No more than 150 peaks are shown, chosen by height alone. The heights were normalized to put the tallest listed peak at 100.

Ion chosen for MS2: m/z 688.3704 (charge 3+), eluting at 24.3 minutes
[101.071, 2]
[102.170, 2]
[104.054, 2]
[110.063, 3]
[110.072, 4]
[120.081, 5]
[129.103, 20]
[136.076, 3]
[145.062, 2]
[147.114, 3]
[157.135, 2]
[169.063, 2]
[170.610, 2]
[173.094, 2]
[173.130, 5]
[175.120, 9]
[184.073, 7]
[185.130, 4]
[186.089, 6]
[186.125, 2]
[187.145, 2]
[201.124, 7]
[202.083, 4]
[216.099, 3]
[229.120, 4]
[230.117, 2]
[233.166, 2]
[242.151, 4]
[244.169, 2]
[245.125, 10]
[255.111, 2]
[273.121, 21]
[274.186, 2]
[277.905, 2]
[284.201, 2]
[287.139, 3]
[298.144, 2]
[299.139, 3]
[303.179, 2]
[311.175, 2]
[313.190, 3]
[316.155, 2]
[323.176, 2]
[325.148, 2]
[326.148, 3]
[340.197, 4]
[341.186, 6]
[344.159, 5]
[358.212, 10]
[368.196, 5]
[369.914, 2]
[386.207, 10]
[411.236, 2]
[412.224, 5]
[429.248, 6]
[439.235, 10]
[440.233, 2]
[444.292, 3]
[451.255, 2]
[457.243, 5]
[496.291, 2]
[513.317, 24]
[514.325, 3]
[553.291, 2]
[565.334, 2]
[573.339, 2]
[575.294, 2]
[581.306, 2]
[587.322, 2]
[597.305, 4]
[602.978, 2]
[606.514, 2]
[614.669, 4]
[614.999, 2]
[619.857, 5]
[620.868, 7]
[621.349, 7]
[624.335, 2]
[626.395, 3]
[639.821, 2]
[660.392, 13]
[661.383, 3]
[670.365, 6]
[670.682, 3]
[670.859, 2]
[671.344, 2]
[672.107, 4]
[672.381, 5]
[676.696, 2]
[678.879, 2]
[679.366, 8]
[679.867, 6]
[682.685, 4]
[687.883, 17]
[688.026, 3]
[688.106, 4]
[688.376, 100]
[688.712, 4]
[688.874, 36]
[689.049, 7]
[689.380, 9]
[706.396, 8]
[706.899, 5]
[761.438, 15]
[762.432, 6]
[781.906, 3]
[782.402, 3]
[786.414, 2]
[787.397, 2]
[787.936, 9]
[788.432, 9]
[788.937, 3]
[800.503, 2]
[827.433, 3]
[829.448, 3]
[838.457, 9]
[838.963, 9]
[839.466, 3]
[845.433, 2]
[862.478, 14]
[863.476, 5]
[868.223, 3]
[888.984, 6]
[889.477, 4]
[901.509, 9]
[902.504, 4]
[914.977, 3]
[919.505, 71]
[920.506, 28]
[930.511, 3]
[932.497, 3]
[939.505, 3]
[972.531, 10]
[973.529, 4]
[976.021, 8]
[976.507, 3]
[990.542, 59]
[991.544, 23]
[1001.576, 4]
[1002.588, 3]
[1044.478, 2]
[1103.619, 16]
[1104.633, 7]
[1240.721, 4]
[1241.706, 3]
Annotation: imm(Y) 136.08 | b2-NH3 169.06 | y1 175.12 | b2 186.09 | y2 274.19 | b3 287.14 | y4 444.29 | y5 573.34 | y11 2+ 620.87 | precursor-NH3 3+ 682.69 | y13 2+ 706.40 | y13 2+ iso1 706.90 | y14 2+ 787.94 | y14 2+ iso1 788.43 | y14 2+ iso2 788.94 | y7 800.50 | y15-H2O 2+ 829.45 | y15 2+ 838.46 | y15 2+ iso1 838.96 | y15 2+ iso2 839.47 | y16 2+ 888.98 | y17-H2O 2+ 930.51 | y17 2+ 939.51 | y11 1240.72
Putative IDs:
#1 ANTTTYGNPELTKVEIGVR - good
Mods: none; Calculated mass: 2062.0695 Da; Precursor error: +9.6 ppm; Intensity explained: 12%; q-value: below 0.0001; Protein: Hydroxylamine reductase (hcp, A0A8S0W699); Observed mass: 2062.089 Da; Order taken from the database: A1-N2, G7-N8, P9-T12, K13-V14, I16-G17

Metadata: Taxon: Acididesulfobacillus acetoxydans. Experimental condition: strain: DSM 29876; material: cells; medium: anoxic basal medium with glycerol and yeast extract; time: mid-exponential phase; treatment: nitrate as electron acceptor (20 mM nitrate). Peptides were produced with trypsin as the protease. Recorded with HCD fragmentation (instrument: Orbitrap Exploris 480).